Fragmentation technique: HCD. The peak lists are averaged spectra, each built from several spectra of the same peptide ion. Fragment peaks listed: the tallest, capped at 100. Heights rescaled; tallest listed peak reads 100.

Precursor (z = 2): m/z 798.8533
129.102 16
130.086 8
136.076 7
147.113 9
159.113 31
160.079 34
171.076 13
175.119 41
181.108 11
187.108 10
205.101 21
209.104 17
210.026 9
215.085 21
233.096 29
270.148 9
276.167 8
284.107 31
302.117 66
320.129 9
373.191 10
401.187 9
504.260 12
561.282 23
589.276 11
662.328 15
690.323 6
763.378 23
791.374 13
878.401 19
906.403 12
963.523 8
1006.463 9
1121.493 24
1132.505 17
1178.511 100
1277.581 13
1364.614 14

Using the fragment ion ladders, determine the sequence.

Since the precursor at m/z 798.8533 has charge 2+, its neutral mass is 1595.692 Da.

y series, reading in from the C-terminus, initial value water plus a proton (19.018):
y1 175.119: +156.101 = R
y2 276.167: +101.048 = T
y4 504.260: +228.093 = possibly D + L/I, or E + V, or M + P, or N + N
y5 561.282: +57.022 = G
y6 662.328: +101.046 = T
y7 763.378: +101.050 = T
y8 878.401: +115.023 = D
y9 1006.463: +128.062 = Q
y10 1121.493: +115.030 = possibly D
y11 1178.511: +57.018 = G
y12 1277.581: +99.070 = V
y13 1364.614: +87.033 = S
Step from the final y ion to the whole peptide (MH+): 232.09 = possibly M + T

Stepping through the b ions from the N-terminus, beginning from a proton (1.007):
b2 233.096: +232.089 = possibly M + T
b3 320.129: +87.033 = S

Putting the steps together: <232.089>SVG<115.030>QDTTG<228.093>TR. This is not a full sequence.

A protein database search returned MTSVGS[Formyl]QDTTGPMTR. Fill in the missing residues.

232.089 = MT (calculated 232.088)
115.030 = S[Formyl] (calculated 115.027)
228.093 = PM (calculated 228.093)
The peptide's calculated mass is 1595.692 Da.

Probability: 0.95
Labelled peaks:
internal SV-CO 159.113
y1+ 175.119
internal SV 187.108
a2+ 205.101
b2-H2O+ 215.085
b2+ 233.096
y2+ 276.167
b3-H2O+ 302.117
b3+ 320.129
y7-H2O++ 373.191
b4-H2O+ 401.187
y4+ 504.260
y5+ 561.282
y6+ 662.328
y7+ 763.378
y8+ 878.401
y9+ 1006.463
y10+ 1121.493
y11+ 1178.511
y12+ 1277.581
y13+ 1364.614